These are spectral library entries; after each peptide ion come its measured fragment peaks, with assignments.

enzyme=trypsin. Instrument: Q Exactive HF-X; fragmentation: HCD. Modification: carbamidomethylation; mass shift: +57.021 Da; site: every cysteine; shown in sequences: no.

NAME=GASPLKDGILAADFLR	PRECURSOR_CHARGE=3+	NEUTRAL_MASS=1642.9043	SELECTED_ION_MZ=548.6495
| Product m/z | RelativeIntensity | annotation |
| ---: | ---: | ---: |
| 692.3811 | 100.0 | y6 |
| 621.3435 | 89.9 | y5 |
| 550.3054 | 48.3 | y4 |
| 839.4728 | 44.2 | b9 |
| 435.2770 | 41.4 | y3 |
| 805.4675 | 30.2 | y7 |
| 726.3878 | 22.8 | b8 |
| 476.3042 | 19.6 |  |
| 129.1041 | 19.0 |  |
| 120.0826 | 17.8 | imm(F) |
| 624.3790 | 17.4 | int(PLKDGI) |
| 175.1212 | 17.3 | y1 |
| 129.0677 | 12.7 | b2 |
| 157.1354 | 12.3 | int(LA-CO) |
| 765.3981 | 12.1 |  |
| 110.0730 | 11.2 |  |
| 708.3725 | 11.0 | b8-H2O |
| 101.0727 | 11.0 | a2 |
| 711.4117 | 10.9 |  |
| 185.1308 | 10.6 | int(LA) |
| 821.4591 | 10.6 | b9-H2O |
| 253.1692 | 9.8 |  |
| 714.9249 | 9.8 | y13++ |
| 216.1008 | 9.5 | b3 |
| 952.5554 | 9.3 | b10 |
| 115.0881 | 9.2 | int(AA-CO) |
| 936.4747 | 9.1 |  |
| 143.0833 | 8.9 | int(AA) |
| 737.4628 | 8.7 |  |
| 406.2418 | 8.7 |  |
| 339.2431 | 8.0 | int(PLK) |
| 432.2517 | 7.8 |  |
| 183.1519 | 7.6 | int(PL-CO) |
| 811.4777 | 7.3 | a9 |
| 1090.5990 | 7.0 | y10 |
| 594.3176 | 7.0 |  |
| 764.8986 | 6.9 |  |
| 171.0788 | 6.9 |  |
| 1049.5593 | 6.8 |  |
| 147.1149 | 6.6 |  |
| 211.1466 | 6.2 | int(PL) |
| 609.8525 | 5.7 | y11++ |
| 355.2389 | 5.6 | int(GILA) |
| 286.1429 | 5.5 | int(DGI) |
| 300.9221 | 5.5 |  |
| 480.2243 | 5.5 |  |
| 397.2362 | 5.4 |  |
| 136.0773 | 5.3 |  |
| 288.2066 | 5.0 | y2 |
| 527.3271 | 4.9 |  |
| 758.4409 | 4.9 | y14++ |
| 251.1537 | 4.8 |  |
| 593.3104 | 4.8 |  |
| 975.5795 | 4.8 | y9 |
| 342.2132 | 4.8 |  |
| 262.1436 | 4.7 |  |
| 334.1432 | 4.4 | int(ADF) |
| 133.0875 | 4.4 |  |
| 596.3896 | 4.4 |  |
| 366.1829 | 4.2 |  |
| 258.1115 | 4.2 | int(AAD) |
| 298.6967 | 4.2 |  |
| 531.2631 | 4.1 |  |
| 414.2429 | 4.0 | int(LKDG) |
| 270.1967 | 4.0 | y2-H2O |
| 271.1804 | 3.9 | y2-NH3 |
| 199.1831 | 3.9 |  |
| 823.3796 | 3.9 |  |
| 463.1987 | 3.8 |  |
| 261.1621 | 3.8 | int(FL) |
| 706.4000 | 3.6 |  |
| 511.2917 | 3.6 | int(PLKDG) |
| 233.1674 | 3.5 | int(FL-CO) |
| 130.0876 | 3.4 |  |
| 143.1194 | 3.4 |  |
| 651.3533 | 3.4 | b7-H2O |
| 201.1253 | 3.4 |  |
| 666.3945 | 3.2 | y12++ |
| 230.0792 | 3.2 |  |
| 650.3578 | 3.2 |  |
| 477.2956 | 3.1 |  |
| 157.0987 | 3.0 | int(SP-CO) |
| 223.1579 | 2.9 |  |
| 418.1746 | 2.9 |  |
| 756.8766 | 2.9 |  |
| 824.5034 | 2.9 |  |
| 454.2725 | 2.8 | int(PLKD) |
| 244.1320 | 2.8 | int(KD) |
| 159.0776 | 2.8 | int(AS) |
| 669.3535 | 2.8 |  |
| 435.2062 | 2.8 |  |
| 235.1096 | 2.8 |  |
| 604.3126 | 2.8 | y5-NH3 |
| 528.3224 | 2.7 |  |
| 185.0934 | 2.7 | int(SP) |
| 808.4993 | 2.7 |  |
| 533.2814 | 2.6 | y4-NH3 |
| 183.1144 | 2.6 |  |
| 479.2657 | 2.6 |  |
| 417.8271 | 2.6 |  |
$$$$
Assignment confidence: 0.99

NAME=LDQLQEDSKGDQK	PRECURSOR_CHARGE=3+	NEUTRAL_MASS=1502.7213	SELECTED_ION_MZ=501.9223
| Product m/z | RelativeIntensity | annotation |
| ---: | ---: | ---: |
| 244.0962 | 100.0 | int(DQ) |
| 629.8107 | 88.7 | y11-NH3++ |
| 695.8361 | 85.4 | y12++ |
| 258.1476 | 82.7 | y2-NH3 |
| 275.1752 | 72.7 | y2 |
| 201.1261 | 71.0 | a2 |
| 229.1217 | 68.9 | b2 |
| 574.2902 | 61.3 | y10++ |
| 509.2377 | 59.8 | y9-NH3++ |
| 101.0728 | 59.0 | imm(Q) |
| 906.4287 | 58.5 | y8 |
| 357.1817 | 57.3 | b3 |
| 129.1041 | 56.9 | y1-H2O |
| 257.1646 | 49.4 | y2-H2O |
| 183.1153 | 45.6 |  |
| 447.2263 | 43.9 | y4 |
| 629.3173 | 42.8 | y11-H2O++ |
| 777.3815 | 38.9 | y7 |
| 242.1530 | 34.3 | int(QL) |
| 517.7498 | 32.8 | y9++ |
| 508.7428 | 31.8 | y9-H2O++ |
| 1034.4912 | 31.8 | y9 |
| 331.6816 | 30.6 | y6++ |
| 1017.4651 | 29.9 | y9-NH3 |
| 662.3541 | 27.3 | y6 |
| 638.3232 | 26.0 | y11++ |
| 197.1316 | 25.8 |  |
| 147.1148 | 23.9 | y1 |
| 214.1577 | 23.5 | int(QL-CO) |
| 133.0626 | 22.6 |  |
| 1147.5659 | 20.5 | y10 |
| 984.4329 | 20.1 |  |
| 353.1872 | 19.9 | int(LQE-H2O) |
| 760.3218 | 18.5 |  |
| 1116.5049 | 18.3 |  |
| 743.2966 | 18.2 |  |
| 873.4011 | 17.4 |  |
| 687.3304 | 16.8 |  |
| 300.9393 | 14.9 |  |
| 632.2599 | 14.6 |  |
| 388.1873 | 14.6 | int(DSKG) |
| 225.1264 | 14.5 |  |
| 888.4072 | 13.6 |  |
| 453.7170 | 13.3 | y8++ |
| 227.0693 | 12.9 |  |
| 131.1196 | 12.7 |  |
| 678.3154 | 12.4 |  |
| 621.2944 | 12.1 |  |
| 130.0881 | 11.7 | y1-NH3 |
| 1016.4772 | 11.5 | y9-H2O |
| 556.7707 | 11.0 |  |
| 240.1377 | 10.9 |  |
| 157.1359 | 10.4 |  |
| 129.0676 | 9.7 |  |
| 656.3196 | 9.5 |  |
| 258.1140 | 9.4 | int(QE) |
| 420.2135 | 9.4 |  |
| 575.3187 | 9.2 | y5 |
| 620.8030 | 9.2 |  |
| 239.1539 | 9.2 |  |
| 686.8271 | 8.9 | y12-H2O++ |
| 389.1958 | 8.9 | y7++ |
| 614.2551 | 8.6 |  |
| 241.0853 | 8.4 |  |
| 1001.4657 | 8.4 |  |
| 492.2324 | 8.4 |  |
| 226.0858 | 8.3 |  |
| 620.3127 | 8.1 |  |
| 224.1423 | 8.0 |  |
| 500.2326 | 7.7 |  |
| 1018.4541 | 7.3 |  |
| 596.2715 | 7.3 |  |
| 339.1711 | 7.2 | b3-H2O |
| 419.8790 | 7.2 |  |
| 407.2343 | 7.2 |  |
| 983.4464 | 7.1 |  |
| 499.7384 | 7.0 |  |
| 246.1470 | 6.8 |  |
| 417.2804 | 6.7 |  |
| 1117.4828 | 6.6 |  |
| 329.1842 | 6.6 | a3 |
| 565.2766 | 6.5 |  |
| 216.1375 | 6.4 | int(SK) |
| 742.3132 | 6.2 |  |
| 196.1471 | 5.9 |  |
| 468.2145 | 5.8 |  |
| 444.7070 | 5.7 |  |
| 759.3765 | 5.7 | y7-H2O |
| 218.4080 | 5.5 |  |
| 340.1552 | 4.9 | b3-NH3 |
| 294.1495 | 4.8 |  |
| 470.2641 | 4.6 | b4 |
| 985.4601 | 4.6 |  |
| 371.1959 | 4.6 | int(LQE) |
| 1129.5626 | 4.6 | y10-H2O |
| 966.4308 | 4.6 |  |
| 373.1383 | 4.4 | int(QED) |
| 216.1015 | 4.3 | int(DQ-CO) |
| 425.2465 | 4.2 |  |
| 597.2610 | 4.2 |  |
$$$$
Assignment confidence: 0.99

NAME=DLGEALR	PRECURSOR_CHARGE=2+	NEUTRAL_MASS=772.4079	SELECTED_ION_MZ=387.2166
| Product m/z | RelativeIntensity | annotation |
| ---: | ---: | ---: |
| 201.1261 | 100.0 | a2 |
| 545.3115 | 88.3 | y5 |
| 185.1674 | 16.8 |  |
| 560.3555 | 15.1 |  |
| 359.2446 | 13.5 | y3 |
| 175.1214 | 11.5 | y1 |
| 229.1213 | 9.6 | b2 |
| 528.2659 | 9.1 |  |
| 488.2895 | 7.9 | y4 |
| 183.1153 | 6.8 |  |
| 559.3526 | 6.7 |  |
| 218.1529 | 5.3 |  |
| 258.1121 | 4.8 | int(GEA) |
| 247.1144 | 4.7 |  |
| 237.1377 | 4.6 |  |
| 243.1370 | 4.6 |  |
| 317.2232 | 4.3 |  |
| 673.4418 | 4.2 |  |
| 110.0730 | 4.0 |  |
| 147.1149 | 3.8 |  |
| 510.2586 | 3.7 |  |
| 213.1630 | 3.7 |  |
| 141.1043 | 3.5 |  |
| 342.2126 | 3.4 |  |
| 129.1042 | 3.4 |  |
| 209.1428 | 3.1 |  |
| 170.0621 | 3.1 |  |
| 156.1036 | 3.0 |  |
| 271.1805 | 2.9 | y2-NH3 |
| 104.0546 | 2.9 |  |
| 401.2085 | 2.8 |  |
| 339.6692 | 2.7 |  |
| 334.6942 | 2.7 |  |
| 447.2709 | 2.6 |  |
| 157.1352 | 2.5 | int(AL-CO) |
| 187.0740 | 2.4 | int(GE) |
| 286.1443 | 2.3 | b3 |
| 159.0936 | 2.2 |  |
| 288.2075 | 2.2 | y2 |
| 343.2073 | 2.2 |  |
| 509.2794 | 2.1 |  |
| 527.3011 | 2.0 | y5-H2O |
| 184.0992 | 1.9 |  |
| 446.2677 | 1.9 |  |
| 217.1404 | 1.8 |  |
| 529.3037 | 1.7 |  |
| 158.0947 | 1.7 | y1-NH3 |
| 500.2682 | 1.7 |  |
| 120.0822 | 1.6 |  |
| 200.1416 | 1.5 |  |
| 300.9321 | 1.5 |  |
| 274.1907 | 1.4 |  |
| 590.3578 | 1.4 |  |
| 130.0881 | 1.3 |  |
| 668.3799 | 1.2 |  |
| 642.3846 | 1.2 |  |
| 185.1309 | 1.2 | int(AL) |
| 138.0930 | 1.1 |  |
| 366.1955 | 1.1 |  |
| 143.1198 | 1.1 | int(LG-CO) |
| 470.2815 | 1.1 | y4-H2O |
| 171.1156 | 1.0 | int(LG) |
$$$$
Assignment confidence: 0.98

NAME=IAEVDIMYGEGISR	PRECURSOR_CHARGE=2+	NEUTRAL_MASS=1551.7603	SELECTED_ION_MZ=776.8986
| Product m/z | RelativeIntensity | annotation |
| ---: | ---: | ---: |
| 912.4362 | 100.0 | y8 |
| 1140.5503 | 86.7 | y10 |
| 185.1310 | 75.7 | b2 |
| 781.3939 | 74.3 | y7 |
| 314.1751 | 70.0 | b3 |
| 618.3290 | 54.3 | y6 |
| 1025.5217 | 41.9 | y9 |
| 157.1357 | 34.4 | a2 |
| 1239.6193 | 34.0 | y11 |
| 528.2736 | 29.2 | b5 |
| 432.2624 | 21.9 | y4 |
| 1368.6649 | 19.2 | y12 |
| 201.0900 | 19.0 | int(AE) |
| 415.1872 | 15.0 | int(AEVD) |
| 201.1254 | 13.0 | int(IS) |
| 344.1498 | 12.4 | int(EVD) |
| 262.1543 | 12.2 | y2 |
| 326.1387 | 11.3 | int(EVD-H2O) |
| 385.2505 | 11.0 | a4 |
| 300.1595 | 10.8 | int(AEV) |
| 413.2443 | 10.6 | b4 |
| 229.1218 | 9.8 | int(EV) |
| 175.1213 | 9.0 | y1 |
| 183.1152 | 8.9 | int(IS-H2O) |
| 1439.7001 | 8.8 | y13 |
| 561.3088 | 7.1 | y5 |
| 510.2626 | 6.8 | b5-H2O |
| 641.3650 | 5.8 | b6 |
| 328.1902 | 5.8 | int(VDI) |
| 457.2342 | 5.7 | int(EVDI) |
| 102.0568 | 5.7 | imm(E) |
| 286.1808 | 5.6 | a3 |
| 659.3158 | 5.6 |  |
| 542.2899 | 5.5 |  |
| 429.1956 | 5.3 |  |
| 500.2794 | 5.1 | a5 |
| 439.2241 | 4.5 |  |
| 129.1043 | 4.3 |  |
| 360.1607 | 4.2 | int(DIM) |
| 943.8940 | 4.0 |  |
| 101.3788 | 3.6 |  |
| 211.1106 | 3.6 | int(EV-H2O) |
| 411.2356 | 3.6 |  |
| 342.2073 | 3.5 |  |
| 126.7236 | 3.4 |  |
| 147.1150 | 3.3 |  |
| 613.3644 | 3.3 | a6 |
| 453.2377 | 3.2 |  |
| 136.0771 | 3.1 | imm(Y) |
| 596.3419 | 3.1 |  |
| 851.4318 | 3.0 |  |
| 231.1002 | 3.0 |  |
| 482.2647 | 2.9 |  |
| 329.1328 | 2.8 |  |
| 566.2859 | 2.8 |  |
| 1350.6451 | 2.7 | y12-H2O |
| 120.0827 | 2.7 |  |
| 379.1665 | 2.6 |  |
| 347.1426 | 2.6 |  |
| 492.2574 | 2.6 |  |
| 673.3279 | 2.5 |  |
| 964.5105 | 2.5 |  |
| 245.1314 | 2.4 |  |
| 300.9266 | 2.4 |  |
| 173.0943 | 2.3 | int(AE-CO) |
| 459.2332 | 2.3 | int(VDIM) |
| 215.1423 | 2.2 |  |
| 483.2543 | 2.2 |  |
| 305.1646 | 2.2 |  |
| 215.1056 | 2.1 | int(VD) |
| 1122.5344 | 2.1 | y10-H2O |
| 375.2384 | 2.1 | y3 |
| 764.3697 | 2.0 | y7-NH3 |
| 1241.6033 | 2.0 |  |
| 544.2870 | 2.0 |  |
| 324.1228 | 1.9 |  |
| 445.2187 | 1.9 |  |
| 1008.5386 | 1.9 |  |
| 213.1624 | 1.8 |  |
| 908.4806 | 1.8 |  |
| 399.2292 | 1.8 |  |
| 104.0545 | 1.8 | imm(M) |
| 455.1674 | 1.8 |  |
| 601.3002 | 1.8 | y6-NH3 |
| 866.3776 | 1.8 |  |
| 113.9432 | 1.8 |  |
| 570.2637 | 1.8 |  |
| 772.3948 | 1.8 | b7 |
| 1095.5524 | 1.8 |  |
| 623.3481 | 1.7 | b6-H2O |
| 894.4272 | 1.7 | y8-H2O |
| 1007.5283 | 1.7 |  |
| 217.0877 | 1.7 |  |
| 246.0932 | 1.6 |  |
| 243.1381 | 1.6 |  |
| 1027.5155 | 1.6 |  |
| 274.1265 | 1.6 |  |
| 301.1572 | 1.6 |  |
| 664.3200 | 1.5 |  |
| 329.1894 | 1.5 |  |
$$$$
Assignment confidence: 0.99